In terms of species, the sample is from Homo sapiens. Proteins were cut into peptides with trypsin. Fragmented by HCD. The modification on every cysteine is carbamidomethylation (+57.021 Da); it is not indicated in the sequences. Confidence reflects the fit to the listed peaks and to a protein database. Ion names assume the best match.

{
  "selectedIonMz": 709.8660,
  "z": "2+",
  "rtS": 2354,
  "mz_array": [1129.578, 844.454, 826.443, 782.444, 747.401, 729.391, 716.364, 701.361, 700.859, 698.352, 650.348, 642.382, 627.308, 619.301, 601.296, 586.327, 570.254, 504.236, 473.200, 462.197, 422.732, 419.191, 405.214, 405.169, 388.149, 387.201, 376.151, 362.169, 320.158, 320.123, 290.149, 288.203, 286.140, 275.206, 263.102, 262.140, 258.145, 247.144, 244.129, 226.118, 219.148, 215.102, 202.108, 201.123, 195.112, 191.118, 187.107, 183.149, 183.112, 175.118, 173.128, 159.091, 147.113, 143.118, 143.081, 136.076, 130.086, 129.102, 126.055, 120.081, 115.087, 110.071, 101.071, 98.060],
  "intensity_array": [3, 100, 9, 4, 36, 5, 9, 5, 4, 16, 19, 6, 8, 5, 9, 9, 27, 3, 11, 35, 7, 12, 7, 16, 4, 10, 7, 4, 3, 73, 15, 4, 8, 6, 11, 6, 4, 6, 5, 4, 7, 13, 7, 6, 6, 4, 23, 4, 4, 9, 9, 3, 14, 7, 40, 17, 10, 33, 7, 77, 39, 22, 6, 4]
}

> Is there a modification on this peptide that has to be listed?
Yes, this peptide has carbamylation on the N-terminus.

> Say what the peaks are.
  147.113 y1 +K
  275.206 y2 +K
  650.348 y5 +PYD
  747.401 y6 +P
  844.454 y7 +P
  422.732 y7++
  1129.578 y10 +DGI
  143.081 b1 +(+43.01)-V
  290.149 b2 +F
  462.197 b4 +DG
  129.102 y1-H2O
  130.086 y1-NH3
  729.391 y6-H2O
  826.443 y7-H2O
  115.087 a1
  700.859 precursor-H2O++
  195.112 int(PP)
  244.129 int(DK)
  263.102 int(FD)
  286.140 int(DGI)
  320.123 int(FDG)
  376.151 int(PYD)
  473.200 int(PPYD)
  570.254 int(PPPYD)
  601.296 int(PPYDK)
  698.352 int(PPPYDK)
  120.081 immonium F
  136.076 immonium Y
  701.361 precursor-H2O++ isotope

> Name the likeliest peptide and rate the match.
(+43.01)-VFDGIPPPYDKK
Confidence: 0.90
Runners-up: none found

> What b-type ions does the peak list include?
b1, b2 and b4.